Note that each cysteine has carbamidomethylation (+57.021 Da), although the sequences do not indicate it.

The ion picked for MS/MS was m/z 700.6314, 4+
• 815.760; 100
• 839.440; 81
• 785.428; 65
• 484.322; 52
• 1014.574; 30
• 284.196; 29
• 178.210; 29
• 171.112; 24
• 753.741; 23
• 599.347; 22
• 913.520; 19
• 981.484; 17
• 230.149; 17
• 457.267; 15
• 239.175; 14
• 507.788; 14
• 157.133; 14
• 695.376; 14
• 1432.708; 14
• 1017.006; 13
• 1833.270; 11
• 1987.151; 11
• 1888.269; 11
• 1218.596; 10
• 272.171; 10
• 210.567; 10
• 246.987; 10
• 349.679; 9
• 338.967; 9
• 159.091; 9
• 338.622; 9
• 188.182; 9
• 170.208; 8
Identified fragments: 815.76 -> y(21)+++, 839.44 -> y(22)+++, 785.43 -> y(6), 484.32 -> y(4), 1014.57 -> y(8), 284.20 -> b(3), 171.11 -> b(2), 753.74 -> y(19)+++, 599.35 -> y(5), 913.52 -> y(7), 230.15 -> internal TK, 457.27 -> y(7)++, 507.79 -> y(8)++, 695.38 -> y(11)++, 159.09 -> imm. W
Candidate: GLLAGESGIRVLEDEFVTKWDLPVR, 90%
Error: -0.1 ppm | Source protein: 3-oxoacyl-(Acyl-carrier-protein) synthase 1 KasA (kasA, I7FPP0) | Protein positions: 35-59 | Residues the ladder does not order: G1-L2, G5-E6, S7-D14, E15-V17, L22-R25

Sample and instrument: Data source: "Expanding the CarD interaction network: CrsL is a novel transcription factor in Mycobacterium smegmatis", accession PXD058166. Taxonomy: Mycolicibacterium smegmatis. The proteins underwent trypsin digestion. Mass spectrometer: Orbitrap Fusion Lumos. Fragmentation method: HCD.